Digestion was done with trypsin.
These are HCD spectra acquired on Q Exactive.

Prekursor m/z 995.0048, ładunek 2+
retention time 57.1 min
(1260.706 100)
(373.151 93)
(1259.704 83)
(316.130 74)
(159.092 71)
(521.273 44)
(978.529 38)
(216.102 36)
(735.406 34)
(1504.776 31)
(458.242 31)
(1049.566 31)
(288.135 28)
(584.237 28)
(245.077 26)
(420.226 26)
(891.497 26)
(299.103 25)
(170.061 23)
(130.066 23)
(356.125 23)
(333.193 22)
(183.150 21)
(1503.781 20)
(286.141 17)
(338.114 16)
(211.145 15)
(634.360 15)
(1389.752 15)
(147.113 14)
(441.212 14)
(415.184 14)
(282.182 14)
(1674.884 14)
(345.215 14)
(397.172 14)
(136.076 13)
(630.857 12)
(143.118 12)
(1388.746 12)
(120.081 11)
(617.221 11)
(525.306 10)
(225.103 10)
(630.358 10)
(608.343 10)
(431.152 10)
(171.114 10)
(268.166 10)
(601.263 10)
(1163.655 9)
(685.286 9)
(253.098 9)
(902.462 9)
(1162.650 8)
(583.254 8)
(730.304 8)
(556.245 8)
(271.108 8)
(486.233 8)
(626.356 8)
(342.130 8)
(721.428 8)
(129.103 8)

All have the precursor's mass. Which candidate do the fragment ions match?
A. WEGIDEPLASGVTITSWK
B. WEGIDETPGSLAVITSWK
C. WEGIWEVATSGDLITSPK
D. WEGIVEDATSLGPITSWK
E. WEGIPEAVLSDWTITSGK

A
Matched b and y ion counts: 19 for A, 14 for B, 5 for C, 9 for D and 5 for E.

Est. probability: 99%
Peak identities:
  1260.706 y12+i
  373.151 b3
  1259.704 y12
  316.130 b2
  159.092 imm(W)
  521.273 y4
  978.529 y9
  735.406 y6
  1504.776 y14+i
  458.242 a4
  1049.566 y10
  288.135 a2
  245.077 int. DE
  420.226 y3
  891.497 y8
  333.193 y2
  183.150 int. PL-CO
  1503.781 y14
  286.141 int. GID
  211.145 int. PL
  634.360 y5
  1389.752 y13+i
  147.113 y1
  415.184 int. EGID
  282.182 int. PLA
  630.857 y12^2+i
  143.118 int. GI-CO
  1388.746 y13
  525.306 int. PLASGV
  630.358 y12^2
  171.114 int. GI
  601.263 b5
  1163.655 y11+i
  1162.650 y11
  583.254 b5-H2O
  730.304 b6
  486.233 b4
  342.130 int. DEP
  129.103 y1-H2O